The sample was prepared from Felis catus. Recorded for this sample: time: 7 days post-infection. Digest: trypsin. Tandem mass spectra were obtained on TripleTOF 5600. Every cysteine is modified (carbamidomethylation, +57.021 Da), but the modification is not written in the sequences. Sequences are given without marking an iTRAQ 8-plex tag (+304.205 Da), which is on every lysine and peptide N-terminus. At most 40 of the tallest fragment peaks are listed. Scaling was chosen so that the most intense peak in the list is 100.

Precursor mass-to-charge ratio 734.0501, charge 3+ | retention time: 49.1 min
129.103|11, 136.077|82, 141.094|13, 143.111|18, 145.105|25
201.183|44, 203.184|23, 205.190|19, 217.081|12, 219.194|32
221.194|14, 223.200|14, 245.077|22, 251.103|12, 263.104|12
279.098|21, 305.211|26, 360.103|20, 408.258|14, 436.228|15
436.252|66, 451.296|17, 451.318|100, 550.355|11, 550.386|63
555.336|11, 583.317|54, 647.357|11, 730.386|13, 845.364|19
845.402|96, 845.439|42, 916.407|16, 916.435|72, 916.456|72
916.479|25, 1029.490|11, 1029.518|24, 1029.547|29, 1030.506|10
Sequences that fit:
- MFFDALYDEDVVK, probability 99%
Error: -4.5 ppm
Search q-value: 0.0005
Observed mass: 2199.128 Da
Order not fixed by the main ion series: Y7-V11
Peaks accounted for: immonium Y at 136.077 | internal DE-CO at 217.081 | internal DE at 245.077 | internal YD-CO at 251.103 | internal FD at 263.104 | internal YD at 279.098 | whole tag at 305.211 | internal DED at 360.103 | a1 at 408.258 | b1 at 436.252 | y1 at 451.318 | y2 at 550.386 | a2 at 555.336 | b2 at 583.317 | b3 at 730.386 | b4 at 845.402 | b5 at 916.456 | b6 at 1029.547